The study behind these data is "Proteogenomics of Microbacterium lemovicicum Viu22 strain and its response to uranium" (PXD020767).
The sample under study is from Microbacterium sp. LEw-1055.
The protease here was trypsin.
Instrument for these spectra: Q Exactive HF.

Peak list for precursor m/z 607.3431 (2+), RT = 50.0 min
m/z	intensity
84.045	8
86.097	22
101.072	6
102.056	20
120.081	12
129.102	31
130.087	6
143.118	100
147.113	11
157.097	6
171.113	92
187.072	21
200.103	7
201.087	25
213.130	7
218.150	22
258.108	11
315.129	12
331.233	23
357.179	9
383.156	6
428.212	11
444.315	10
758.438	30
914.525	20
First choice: VAEGVDAQILAK
Assignment confidence: 99%
Modifications: none | Elemental formula: C53H92N14O18 | Mass error: +0.2 ppm | Share of listed intensity explained: 95% | Observed mass: 1212.672 Da
Identified fragments:
84.045: immonium E-H2O
86.097: immonium L/I
101.072: immonium Q
102.056: immonium E
129.102: y1-H2O
130.087: y1-NH3
143.118: a2
147.113: y1
157.097: GV internal
171.113: b2
187.072: EG internal
200.103: AQ internal
201.087: AE internal
218.150: y2
258.108: AEG internal
315.129: DAQ internal
331.233: y3
357.179: b4
428.212: DAQI internal
444.315: y4
758.438: y7
914.525: y9